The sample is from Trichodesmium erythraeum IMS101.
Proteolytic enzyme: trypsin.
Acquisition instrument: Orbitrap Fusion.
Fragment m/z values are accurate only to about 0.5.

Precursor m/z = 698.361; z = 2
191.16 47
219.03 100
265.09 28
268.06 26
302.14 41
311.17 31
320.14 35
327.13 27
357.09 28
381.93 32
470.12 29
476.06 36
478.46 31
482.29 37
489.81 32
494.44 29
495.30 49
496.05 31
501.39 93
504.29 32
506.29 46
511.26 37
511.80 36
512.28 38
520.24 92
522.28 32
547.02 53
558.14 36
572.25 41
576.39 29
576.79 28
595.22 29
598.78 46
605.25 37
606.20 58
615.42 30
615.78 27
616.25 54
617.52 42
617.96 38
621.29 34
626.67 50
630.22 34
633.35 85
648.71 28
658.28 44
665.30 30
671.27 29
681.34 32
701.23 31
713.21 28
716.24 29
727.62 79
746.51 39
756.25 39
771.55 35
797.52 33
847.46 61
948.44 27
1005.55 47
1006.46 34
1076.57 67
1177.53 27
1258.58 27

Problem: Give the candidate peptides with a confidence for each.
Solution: M[Oxidation]ATAGTTLLGNTTK
Match probability: 99%

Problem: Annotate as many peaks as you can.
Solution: 191.16 (a2), 219.03 (b2), 302.14 (b3-H2O), 320.14 (b3), 494.44 (y10-H2O^2), 520.24 (y5), 615.78 (y13-H2O^2), 633.35 (y6), 746.51 (y7), 847.46 (y8), 948.44 (y9), 1005.55 (y10), 1006.46 (y10 13C), 1076.57 (y11), 1177.53 (y12)